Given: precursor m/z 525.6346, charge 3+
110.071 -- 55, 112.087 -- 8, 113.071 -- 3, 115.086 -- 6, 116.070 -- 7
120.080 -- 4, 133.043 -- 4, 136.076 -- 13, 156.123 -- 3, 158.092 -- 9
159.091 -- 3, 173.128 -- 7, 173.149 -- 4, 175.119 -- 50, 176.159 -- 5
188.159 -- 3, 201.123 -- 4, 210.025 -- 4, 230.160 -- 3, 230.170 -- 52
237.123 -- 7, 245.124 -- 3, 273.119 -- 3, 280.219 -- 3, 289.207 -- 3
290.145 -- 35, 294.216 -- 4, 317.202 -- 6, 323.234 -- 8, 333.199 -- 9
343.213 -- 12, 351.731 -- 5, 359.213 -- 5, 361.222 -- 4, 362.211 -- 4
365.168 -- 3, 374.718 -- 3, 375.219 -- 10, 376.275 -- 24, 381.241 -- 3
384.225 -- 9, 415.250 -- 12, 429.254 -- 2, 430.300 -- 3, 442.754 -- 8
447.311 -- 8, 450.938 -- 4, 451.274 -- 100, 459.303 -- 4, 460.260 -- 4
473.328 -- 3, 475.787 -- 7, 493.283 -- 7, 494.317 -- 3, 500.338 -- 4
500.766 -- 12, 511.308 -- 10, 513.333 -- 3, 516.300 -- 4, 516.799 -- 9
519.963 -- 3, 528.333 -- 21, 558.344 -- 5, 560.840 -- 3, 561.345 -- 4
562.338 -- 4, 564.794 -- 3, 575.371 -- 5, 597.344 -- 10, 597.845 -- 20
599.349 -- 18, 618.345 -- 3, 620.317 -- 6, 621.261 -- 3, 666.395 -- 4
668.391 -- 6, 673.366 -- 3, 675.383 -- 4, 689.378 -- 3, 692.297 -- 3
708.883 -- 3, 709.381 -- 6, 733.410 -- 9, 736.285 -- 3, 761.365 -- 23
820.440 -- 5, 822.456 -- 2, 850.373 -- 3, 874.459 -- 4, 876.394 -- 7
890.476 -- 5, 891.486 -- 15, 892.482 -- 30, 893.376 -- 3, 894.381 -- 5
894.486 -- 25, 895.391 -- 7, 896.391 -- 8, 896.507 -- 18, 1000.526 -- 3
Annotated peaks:
376.275  y1
447.311  y2
575.371  y3
890.476  y6
343.213  b4++
1000.526  b7
500.766  b7++
564.794  b8++
558.344  y3-NH3
673.366  y4-NH3
668.391  b4-NH3
519.963  precursor-NH3+++
112.087  imm R-NH3
230.170  cleaved tag
Leading candidate: (tmt)-IRADAEDQAK(tmt)
Probability: 0.90
Could also be: nothing close
Modified residues: a TMT 6/10/11-plex tag on the N-terminus and a TMT 6/10/11-plex tag on K10
Formula: C61[13C]8H117N17[15N]2O22
Share of listed intensity explained: 16%
From protein: Na(+)/dicarboxylate cotransporter 3 (Slc13a3, Q91Y63)
Species: Mus musculus
Precursor neutral mass: 1573.882 Da
Order not shown by the fragments: I1-D4, A5-D7

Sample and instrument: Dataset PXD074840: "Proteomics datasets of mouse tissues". The sample derives from Mus musculus. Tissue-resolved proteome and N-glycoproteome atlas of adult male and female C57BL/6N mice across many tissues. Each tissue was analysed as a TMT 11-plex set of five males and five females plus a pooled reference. Experimental condition: strain: C57BL/6N; sex: male and female mixed in TMT set. Digestion: trypsin. The measurements used Orbitrap Exploris 240 as the mass spectrometer and HCD for fragmentation.